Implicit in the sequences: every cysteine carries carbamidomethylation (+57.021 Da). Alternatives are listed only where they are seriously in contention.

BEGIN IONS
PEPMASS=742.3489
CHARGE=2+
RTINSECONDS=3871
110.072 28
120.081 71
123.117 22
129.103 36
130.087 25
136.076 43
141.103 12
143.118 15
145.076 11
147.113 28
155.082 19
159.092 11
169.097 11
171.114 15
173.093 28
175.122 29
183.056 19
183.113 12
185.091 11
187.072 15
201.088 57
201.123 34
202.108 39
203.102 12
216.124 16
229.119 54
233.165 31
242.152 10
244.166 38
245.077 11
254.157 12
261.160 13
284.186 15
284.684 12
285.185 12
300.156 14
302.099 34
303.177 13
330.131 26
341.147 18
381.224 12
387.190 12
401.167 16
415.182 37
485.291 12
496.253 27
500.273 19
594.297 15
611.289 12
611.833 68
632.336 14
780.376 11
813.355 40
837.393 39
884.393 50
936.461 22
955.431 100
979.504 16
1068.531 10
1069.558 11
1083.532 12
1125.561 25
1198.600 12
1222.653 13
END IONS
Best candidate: AEEAFVGWSGMTAK
Probability correct: 0.99
Not ruled out: none found
PTMs: none
Chemical formula: C66H98N16O21S
Calculated mass: 1482.6813 Da
Share of listed intensity explained: 28%
Bonds covered: 8 of 13
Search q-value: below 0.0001
Fragment assignments:
120.081 → F immonium
201.088 → b(2)
837.393 → y(8)
129.103 → y(1)-H2O
201.123 → y(2)-NH3
147.113 → y(1)
173.093 → a(2)
330.131 → b(3)
130.087 → y(1)-NH3
936.461 → y(9)
401.167 → b(4)
594.297 → y(6)
1083.532 → y(10)
159.092 → W immonium
780.376 → y(7)

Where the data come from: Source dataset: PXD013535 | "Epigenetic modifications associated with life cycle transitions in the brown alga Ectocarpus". Source organism: Ectocarpus siliculosus. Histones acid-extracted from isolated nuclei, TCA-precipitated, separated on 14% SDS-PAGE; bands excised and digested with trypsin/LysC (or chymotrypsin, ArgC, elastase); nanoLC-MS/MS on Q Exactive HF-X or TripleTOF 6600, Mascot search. The sample: strain: Ec32; material: histones from isolated nuclei; extract: acid-extracted histones, SDS-PAGE gel band, protease digest. Enzyme used for proteolysis: trypsin. Spectra were acquired by HCD fragmentation; the instrument was Q Exactive HF-X.